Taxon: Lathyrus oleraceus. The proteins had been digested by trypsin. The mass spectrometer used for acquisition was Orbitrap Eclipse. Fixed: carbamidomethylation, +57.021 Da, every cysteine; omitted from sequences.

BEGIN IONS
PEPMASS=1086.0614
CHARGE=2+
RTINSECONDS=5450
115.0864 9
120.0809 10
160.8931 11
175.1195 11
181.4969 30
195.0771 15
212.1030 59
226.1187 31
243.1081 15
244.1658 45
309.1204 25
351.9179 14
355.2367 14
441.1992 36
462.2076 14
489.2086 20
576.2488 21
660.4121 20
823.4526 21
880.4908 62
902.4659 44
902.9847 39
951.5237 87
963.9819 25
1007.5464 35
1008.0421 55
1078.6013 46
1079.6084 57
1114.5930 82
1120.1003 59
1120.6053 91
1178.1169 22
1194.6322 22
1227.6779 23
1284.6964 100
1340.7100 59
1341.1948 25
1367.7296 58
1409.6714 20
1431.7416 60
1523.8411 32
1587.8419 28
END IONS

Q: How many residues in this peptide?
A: Length: 20 residues.

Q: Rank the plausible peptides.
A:
* ILQNDGVM[+15.9949]GLYAGYSATLLR (0.99)

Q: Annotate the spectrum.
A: y1 at 175.1195; b3 at 355.2367; y6 at 660.4121; y7 at 823.4526; y8 at 880.4908; y9 at 951.5237; y18-18^2 at 963.9819; y10 at 1114.5930; y11 at 1227.6779; y12 at 1284.6964; y13-64 at 1367.7296; y13 at 1431.7416; y15 at 1587.8419

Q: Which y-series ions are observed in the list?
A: y1, y6, y7, y8, y9, y10, y11, y12, y13 and y15.

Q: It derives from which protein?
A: Protein MITOFERRINLIKE 1 (KIW84_012746, A0A9D5BIA6, Pisum sativum), residues 216 to 235.

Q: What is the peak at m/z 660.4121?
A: The identity of the m/z 660.4121 peak is y6: the last 6 residues (SATLLR), charge 1+.